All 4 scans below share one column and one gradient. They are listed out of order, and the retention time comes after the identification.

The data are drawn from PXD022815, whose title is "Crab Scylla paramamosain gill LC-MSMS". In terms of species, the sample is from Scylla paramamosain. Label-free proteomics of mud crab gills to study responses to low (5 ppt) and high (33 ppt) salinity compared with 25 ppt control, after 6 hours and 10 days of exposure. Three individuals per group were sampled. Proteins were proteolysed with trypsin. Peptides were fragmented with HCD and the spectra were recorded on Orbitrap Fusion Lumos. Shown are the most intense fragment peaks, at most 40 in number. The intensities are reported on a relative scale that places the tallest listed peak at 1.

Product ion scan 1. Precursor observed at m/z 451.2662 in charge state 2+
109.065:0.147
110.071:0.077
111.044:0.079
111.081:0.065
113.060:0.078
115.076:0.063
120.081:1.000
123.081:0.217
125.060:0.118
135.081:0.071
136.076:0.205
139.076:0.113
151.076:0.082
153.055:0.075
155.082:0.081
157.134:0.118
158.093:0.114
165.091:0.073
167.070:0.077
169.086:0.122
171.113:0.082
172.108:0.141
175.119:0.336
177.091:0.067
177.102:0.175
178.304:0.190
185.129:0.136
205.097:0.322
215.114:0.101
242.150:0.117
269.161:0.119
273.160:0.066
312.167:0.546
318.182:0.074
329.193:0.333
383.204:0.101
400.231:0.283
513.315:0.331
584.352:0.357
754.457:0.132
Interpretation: FGLALAPGR
How sure: high
Next best: none found
Interpreted peaks:
175.119	y1
329.193	y3
400.231	y4
513.315	y5
584.352	y6
754.457	y8
205.097	b2
318.182	b3
158.093	y1-NH3
215.114	y2-NH3
312.167	y3-NH3
383.204	y4-NH3
177.102	a2
155.082	internal PG
157.134	internal LA-CO
171.113	internal GL
185.129	internal LA
242.150	internal GLA
120.081	imm. F
Elution time: 40.4 minutes

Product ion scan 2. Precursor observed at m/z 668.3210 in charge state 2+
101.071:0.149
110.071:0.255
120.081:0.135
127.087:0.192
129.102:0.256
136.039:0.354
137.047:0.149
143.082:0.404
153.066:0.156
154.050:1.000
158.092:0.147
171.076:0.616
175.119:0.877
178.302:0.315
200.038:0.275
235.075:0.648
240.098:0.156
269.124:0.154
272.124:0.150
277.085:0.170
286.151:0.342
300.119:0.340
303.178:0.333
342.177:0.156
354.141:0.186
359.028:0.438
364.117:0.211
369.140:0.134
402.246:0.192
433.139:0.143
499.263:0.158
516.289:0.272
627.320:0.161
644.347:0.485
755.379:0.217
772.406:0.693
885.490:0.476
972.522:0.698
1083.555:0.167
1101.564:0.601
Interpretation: SM[Oxidation]ESLQQNVQR
How sure: high
Next best: none found
Interpreted peaks:
175.119	y1
303.178	y2
402.246	y3
516.289	y4
644.347	y5
772.406	y6
885.490	y7
972.522	y8
1101.564	y9
235.075	b2
364.117	b3
158.092	y1-NH3
286.151	y2-NH3
499.263	y4-NH3
627.320	y5-NH3
755.379	y6-NH3
1083.555	y9-H2O
171.076	b2-CH4SO
300.119	b3-CH4SO
433.139	b4-H2O
277.085	internal M[Oxidation]E
342.177	internal QNV
101.071	imm. Q
Elution time: 15.8 minutes

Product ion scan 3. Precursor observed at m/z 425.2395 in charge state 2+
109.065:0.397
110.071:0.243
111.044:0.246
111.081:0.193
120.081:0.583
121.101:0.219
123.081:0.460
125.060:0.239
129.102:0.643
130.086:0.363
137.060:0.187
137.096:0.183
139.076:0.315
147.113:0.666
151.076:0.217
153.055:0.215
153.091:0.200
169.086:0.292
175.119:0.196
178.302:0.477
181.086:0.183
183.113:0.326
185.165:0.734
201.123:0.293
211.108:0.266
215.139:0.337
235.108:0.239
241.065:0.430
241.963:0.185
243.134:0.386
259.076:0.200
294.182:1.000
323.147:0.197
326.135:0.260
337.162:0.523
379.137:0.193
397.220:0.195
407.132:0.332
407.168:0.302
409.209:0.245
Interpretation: VLEVDFK
How sure: fairly high
Next best: none found
Interpreted peaks:
147.113	y1
294.182	y2
409.209	y3
129.102	y1-H2O
130.086	y1-NH3
185.165	a2
120.081	imm. F
Elution time: 34.8 minutes

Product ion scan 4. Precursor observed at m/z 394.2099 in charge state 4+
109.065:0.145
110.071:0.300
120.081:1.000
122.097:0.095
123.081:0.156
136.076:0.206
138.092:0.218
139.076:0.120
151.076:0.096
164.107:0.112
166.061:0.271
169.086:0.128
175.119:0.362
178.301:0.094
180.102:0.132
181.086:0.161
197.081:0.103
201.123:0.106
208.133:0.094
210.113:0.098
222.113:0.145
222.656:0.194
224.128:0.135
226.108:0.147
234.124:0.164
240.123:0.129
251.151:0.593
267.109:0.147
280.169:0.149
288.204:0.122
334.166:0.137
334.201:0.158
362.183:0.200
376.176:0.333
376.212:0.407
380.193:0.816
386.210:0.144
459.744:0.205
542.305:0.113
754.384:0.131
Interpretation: IHEIVFM[Oxidation]EDRIR
How sure: high
Next best: none found
Interpreted peaks:
175.119	y1
288.204	y2
222.656	y3++
280.169	y4++
251.151	b2
380.193	b3
542.305	y4-NH3
362.183	b3-H2O
267.109	internal HE
110.071	imm. H
120.081	imm. F
Elution time: 28.0 minutes